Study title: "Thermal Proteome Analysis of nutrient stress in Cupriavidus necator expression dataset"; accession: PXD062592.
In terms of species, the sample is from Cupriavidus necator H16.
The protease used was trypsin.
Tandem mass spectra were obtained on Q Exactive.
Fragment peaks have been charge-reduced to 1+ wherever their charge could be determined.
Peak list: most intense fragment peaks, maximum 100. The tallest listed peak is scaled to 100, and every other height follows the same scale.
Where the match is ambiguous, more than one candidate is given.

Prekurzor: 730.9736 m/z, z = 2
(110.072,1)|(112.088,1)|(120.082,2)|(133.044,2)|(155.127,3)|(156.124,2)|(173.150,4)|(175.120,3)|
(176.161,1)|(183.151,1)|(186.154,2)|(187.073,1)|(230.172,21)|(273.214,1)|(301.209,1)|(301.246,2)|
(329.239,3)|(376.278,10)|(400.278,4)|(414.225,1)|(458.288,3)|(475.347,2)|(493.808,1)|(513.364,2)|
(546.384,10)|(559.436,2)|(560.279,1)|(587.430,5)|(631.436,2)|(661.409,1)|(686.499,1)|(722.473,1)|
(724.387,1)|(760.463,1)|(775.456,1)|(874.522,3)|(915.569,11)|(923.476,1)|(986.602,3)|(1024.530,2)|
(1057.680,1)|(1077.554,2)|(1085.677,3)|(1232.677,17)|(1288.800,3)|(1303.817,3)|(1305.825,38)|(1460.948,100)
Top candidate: (tmt)-K(tmt)VNDAVK(tmt)
Match confidence: near certain
Next best: nothing close
Modifications: a TMT 6/10/11-plex tag on the N-terminus, a TMT 6/10/11-plex tag on K1 and a TMT 6/10/11-plex tag on K7
Precursor error: -0.3 ppm
Intensity explained: 62%
Bond coverage: 6 of 6
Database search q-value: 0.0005
Taxon: Cupriavidus necator
Residues the ladder does not order: none
Interpreted peaks: cleaved tag 230.172, y1 376.278, b4^2+ 458.288, y2 475.347, b5^2+ 493.808, y3 546.384, a1 559.436, b1 587.430, y4 661.409, b2 686.499, y5 775.456, y6 874.522, b4 915.569, b5 986.602, a6 1057.680, b6 1085.677, p 1460.948